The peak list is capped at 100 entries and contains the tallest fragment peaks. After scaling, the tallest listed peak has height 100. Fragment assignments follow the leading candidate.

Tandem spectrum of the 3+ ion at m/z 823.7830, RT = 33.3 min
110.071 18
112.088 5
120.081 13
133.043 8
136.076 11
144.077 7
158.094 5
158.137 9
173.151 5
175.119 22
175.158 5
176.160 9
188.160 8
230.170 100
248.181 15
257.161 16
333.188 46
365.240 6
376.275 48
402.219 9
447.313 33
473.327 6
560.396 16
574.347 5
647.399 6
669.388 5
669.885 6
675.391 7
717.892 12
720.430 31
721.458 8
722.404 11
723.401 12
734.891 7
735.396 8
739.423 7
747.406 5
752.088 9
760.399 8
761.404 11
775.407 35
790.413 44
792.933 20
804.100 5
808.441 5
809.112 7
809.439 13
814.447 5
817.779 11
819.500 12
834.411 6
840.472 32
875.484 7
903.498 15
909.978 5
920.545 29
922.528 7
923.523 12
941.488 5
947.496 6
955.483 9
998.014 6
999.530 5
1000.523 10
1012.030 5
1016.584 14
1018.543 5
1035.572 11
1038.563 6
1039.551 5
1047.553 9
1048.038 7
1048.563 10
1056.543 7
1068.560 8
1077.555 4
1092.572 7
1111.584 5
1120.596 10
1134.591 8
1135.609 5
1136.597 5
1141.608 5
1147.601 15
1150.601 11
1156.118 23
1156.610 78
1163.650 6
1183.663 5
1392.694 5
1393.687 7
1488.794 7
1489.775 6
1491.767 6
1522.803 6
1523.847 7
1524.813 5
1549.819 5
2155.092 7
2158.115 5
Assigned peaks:
mz,ion
376.275,y1 +K[TMT6plex]
447.313,y2 +A
560.396,y3 +L
720.430,y4 +C[Carbamidomethyl]
819.500,y5 +V
920.545,y6 +T
1035.572,y7 +D
1150.601,y8 +D
840.472,y12^2+
675.391,b4
790.413,b5 +D
903.498,b6 +L
1016.584,b7 +L
1163.650,b8 +F
717.892,b10^2+ +RD
1549.819,b11 +D
775.407,b11^2+
955.483,b14^2+ +TVC[Carbamidomethyl]
1012.030,b15^2+ +L
1047.553,b16^2+ +A
1018.543,y7-NH3
817.779,p-H2O^3+
112.088,immonium R-NH3
120.081,immonium F
133.043,immonium C(cam)
230.170,cleaved tag
Candidate sequences: {"SETK[TMT6plex]DLLFRDDTVC[Carbamidomethyl]LAK[TMT6plex]": "99%"}
Elemental formula: C102[13C]8H183N25[15N]2O34S
Mass error: -3.2 ppm
Matched intensity: 43%
Protein: Serotransferrin (TF, P02787)

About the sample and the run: Taxon: Homo sapiens. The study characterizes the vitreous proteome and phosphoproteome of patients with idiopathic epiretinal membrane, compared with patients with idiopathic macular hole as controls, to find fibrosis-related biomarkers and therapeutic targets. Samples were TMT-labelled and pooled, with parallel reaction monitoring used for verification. Sample details: material: vitreous humor. The protein sample was treated with trypsin for digestion. The peptide ions were fragmented by HCD; the mass spectrometer was Orbitrap Exploris 480.